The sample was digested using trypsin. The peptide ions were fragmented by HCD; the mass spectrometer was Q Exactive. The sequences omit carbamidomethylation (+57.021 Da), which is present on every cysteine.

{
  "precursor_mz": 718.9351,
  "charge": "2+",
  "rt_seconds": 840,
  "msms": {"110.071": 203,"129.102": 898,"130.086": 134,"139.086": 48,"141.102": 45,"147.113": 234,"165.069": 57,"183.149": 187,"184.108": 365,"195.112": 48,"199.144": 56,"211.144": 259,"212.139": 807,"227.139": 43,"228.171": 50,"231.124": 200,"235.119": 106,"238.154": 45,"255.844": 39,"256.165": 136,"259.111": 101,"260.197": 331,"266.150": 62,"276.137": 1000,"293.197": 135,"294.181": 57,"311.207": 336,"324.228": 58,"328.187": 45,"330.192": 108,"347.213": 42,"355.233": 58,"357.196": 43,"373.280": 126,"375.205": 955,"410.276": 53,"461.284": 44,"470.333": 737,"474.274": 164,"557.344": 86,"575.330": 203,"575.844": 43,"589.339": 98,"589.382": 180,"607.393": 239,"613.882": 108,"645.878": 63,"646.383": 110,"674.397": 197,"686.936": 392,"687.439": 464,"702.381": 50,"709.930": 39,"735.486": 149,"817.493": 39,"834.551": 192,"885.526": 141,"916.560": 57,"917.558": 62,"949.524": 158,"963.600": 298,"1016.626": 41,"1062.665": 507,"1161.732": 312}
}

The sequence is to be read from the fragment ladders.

Precursor m/z 718.9351, charge 2+, neutral mass 1435.856 Da.

The y series is read from the C-terminus and starts from water plus a proton (19.018):
y1 147.113: +128.095 = K
y2 260.197: +113.084 = L/I
y3 373.280: +113.083 = L/I
y4 470.333: +97.053 = P
y5 607.393: +137.060 = H
y6 735.486: +128.093 = K
y7 834.551: +99.065 = V
y8 963.600: +129.049 = E
y9 1062.665: +99.065 = V
y10 1161.732: +99.067 = V
Between the last y ion and the whole peptide (MH+): 275.13 = maybe F + Q, or K + M(+15.99); order not shown

b ions, from the N-terminus, starting at a proton (1.007):
b2 276.137: +275.130 = maybe F + Q, or K + M(+15.99); order not shown
b3 375.205: +99.068 = V
b4 474.274: +99.069 = V
b6 702.381: +228.107 = maybe D + L/I, or E + V, or M + P; order not shown

That gives <275.130>VVEVKHPLLK; these steps do not settle the rest. Each L may be isoleucine.

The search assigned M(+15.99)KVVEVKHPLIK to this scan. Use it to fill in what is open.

Gap 275.130 -> M(+15.99)K (275.130)
Calculated mass 1435.858 Da; observed 1435.856 Da.

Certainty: 99%
Ions assigned:
110.071  immonium H
129.102  y1-H2O
130.086  y1-NH3
147.113  y1
183.149  internal PL-CO
199.144  internal VV
211.144  internal PL
212.139  b2-CH4SO
228.171  internal KV
235.119  internal HP
259.111  b2-NH3
260.197  y2
276.137  b2
311.207  b3-CH4SO
324.228  internal PLI
328.187  internal VVE
347.213  a3
357.196  b3-H2O
373.280  y3
375.205  b3
410.276  b4-CH4SO
461.284  internal HPLI
470.333  y4
474.274  b4
589.339  b10++
607.393  y5
645.878  b11++
686.936  precursor-CH4SO++
687.439  precursor-CH4SO++ iso1
702.381  b6
709.930  precursor-H2O++
735.486  y6
834.551  y7
949.524  b8-H2O
963.600  y8
1062.665  y9
1161.732  y10